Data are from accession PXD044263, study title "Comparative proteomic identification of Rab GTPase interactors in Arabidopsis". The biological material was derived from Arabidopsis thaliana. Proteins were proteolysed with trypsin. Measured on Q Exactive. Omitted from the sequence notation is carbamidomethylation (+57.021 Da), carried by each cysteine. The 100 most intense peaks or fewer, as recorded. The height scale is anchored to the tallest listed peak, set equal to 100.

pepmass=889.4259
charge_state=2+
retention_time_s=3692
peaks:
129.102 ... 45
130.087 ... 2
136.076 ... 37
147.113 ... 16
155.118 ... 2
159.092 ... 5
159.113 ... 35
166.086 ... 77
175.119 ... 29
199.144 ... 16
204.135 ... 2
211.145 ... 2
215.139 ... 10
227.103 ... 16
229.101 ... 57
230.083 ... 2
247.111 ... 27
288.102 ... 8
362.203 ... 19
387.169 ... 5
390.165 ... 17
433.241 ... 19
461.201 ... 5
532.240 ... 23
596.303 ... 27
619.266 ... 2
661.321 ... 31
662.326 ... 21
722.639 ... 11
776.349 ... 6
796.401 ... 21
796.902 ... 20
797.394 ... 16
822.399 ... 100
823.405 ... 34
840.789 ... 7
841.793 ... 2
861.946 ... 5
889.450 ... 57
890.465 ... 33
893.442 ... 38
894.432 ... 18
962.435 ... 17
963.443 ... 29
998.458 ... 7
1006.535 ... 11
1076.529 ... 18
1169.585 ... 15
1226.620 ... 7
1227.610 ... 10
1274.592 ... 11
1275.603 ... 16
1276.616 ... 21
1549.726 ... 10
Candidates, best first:
1. VM[+15.9949]GTFGYLAPEYAASGK, probability 0.99
Precursor mass error: -1.1 ppm; Bonds covered: 11 of 16; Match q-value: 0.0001; Measured neutral mass: 1776.837 Da; Order not shown by the fragments: V1-M2, G3-F5, P10-E11, A14-S15
Peak annotations:
  129.102 y1-H2O
  130.087 y1-NH3
  136.076 imm. Y
  147.113 y1
  204.135 y2
  227.103 internal PE
  229.101 b2-H2O
  247.111 b2
  362.203 y4
  387.169 b4-H2O
  390.165 internal PEY
  433.241 y5
  461.201 internal APEY
  532.240 internal PEYAA
  596.303 y6
  822.399 y8
  823.405 y8 iso1
  893.442 y9
  1006.535 y10
  1169.585 y11
  1226.620 y12